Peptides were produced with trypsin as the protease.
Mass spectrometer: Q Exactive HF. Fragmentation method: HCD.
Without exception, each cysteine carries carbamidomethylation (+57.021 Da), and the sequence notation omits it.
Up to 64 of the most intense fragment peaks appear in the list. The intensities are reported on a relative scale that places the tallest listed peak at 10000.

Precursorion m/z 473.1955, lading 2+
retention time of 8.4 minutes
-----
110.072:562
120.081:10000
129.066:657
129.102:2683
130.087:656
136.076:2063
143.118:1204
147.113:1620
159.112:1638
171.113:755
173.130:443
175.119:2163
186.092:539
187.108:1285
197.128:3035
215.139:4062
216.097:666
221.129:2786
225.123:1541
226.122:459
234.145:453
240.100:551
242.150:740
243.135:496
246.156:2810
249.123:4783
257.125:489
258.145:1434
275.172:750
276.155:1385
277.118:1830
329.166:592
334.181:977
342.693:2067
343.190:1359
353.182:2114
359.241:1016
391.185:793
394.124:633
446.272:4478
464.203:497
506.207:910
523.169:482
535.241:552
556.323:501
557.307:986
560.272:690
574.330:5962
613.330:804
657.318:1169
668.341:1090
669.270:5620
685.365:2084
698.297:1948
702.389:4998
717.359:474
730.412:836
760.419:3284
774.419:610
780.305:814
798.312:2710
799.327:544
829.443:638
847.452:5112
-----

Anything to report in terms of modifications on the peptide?
No, none to report.

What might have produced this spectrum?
{"FEYDDEK": "99%"}

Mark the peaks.
imm F at 120.081; y1-H2O+ at 129.102; y1-NH3+ at 130.087; imm Y at 136.076; y1+ at 147.113; a2+ at 249.123; y2-H2O+ at 258.145; y2+ at 276.155; b2+ at 277.118; y3+ at 391.185; YDD internal at 394.124; y4+ at 506.207; EYDD internal at 523.169; y5+ at 669.270; y6-H2O+ at 780.305; y6+ at 798.312

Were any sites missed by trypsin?
Zero missed sites.

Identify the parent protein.
Putative cytochrome P450 2J6-like (SMAX5B_022502, A0A2U9C4K4), residues 201 to 207 (not unique: other genes encoding it, 2).